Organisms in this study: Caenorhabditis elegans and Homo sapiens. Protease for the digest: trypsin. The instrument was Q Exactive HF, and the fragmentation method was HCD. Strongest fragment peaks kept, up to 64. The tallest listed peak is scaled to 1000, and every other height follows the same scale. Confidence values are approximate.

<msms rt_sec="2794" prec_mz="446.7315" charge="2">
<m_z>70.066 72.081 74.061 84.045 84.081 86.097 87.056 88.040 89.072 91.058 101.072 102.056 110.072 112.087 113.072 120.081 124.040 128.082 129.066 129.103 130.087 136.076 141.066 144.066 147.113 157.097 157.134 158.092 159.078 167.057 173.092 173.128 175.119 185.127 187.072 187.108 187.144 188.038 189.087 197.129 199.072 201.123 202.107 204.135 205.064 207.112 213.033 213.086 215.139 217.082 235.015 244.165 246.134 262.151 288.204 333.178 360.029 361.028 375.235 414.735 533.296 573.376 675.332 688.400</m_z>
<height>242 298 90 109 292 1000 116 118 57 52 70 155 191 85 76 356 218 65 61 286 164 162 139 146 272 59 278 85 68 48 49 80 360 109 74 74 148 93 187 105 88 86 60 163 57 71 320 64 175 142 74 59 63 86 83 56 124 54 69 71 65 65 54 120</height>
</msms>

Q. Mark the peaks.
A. 175.119 is y1 +R, 288.204 is y2 +L, 573.376 is y5 +TAL, 688.400 is y6 +D, 205.064 is b2 +GM(+15.99), 158.092 is y1-NH3, 141.066 is b2-CH4SO, 414.735 is precursor-CH4SO(2+), 74.061 is Imm-T, 86.097 is Imm-L/I, 88.040 is Imm-D, 112.087 is Imm-R-NH3

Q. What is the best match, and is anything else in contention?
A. GM(+15.99)DTALLR, probability 95%

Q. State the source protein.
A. Uncharacterized protein (CELE_F10E7.6, Q19303, Caenorhabditis elegans), residues 115 to 122.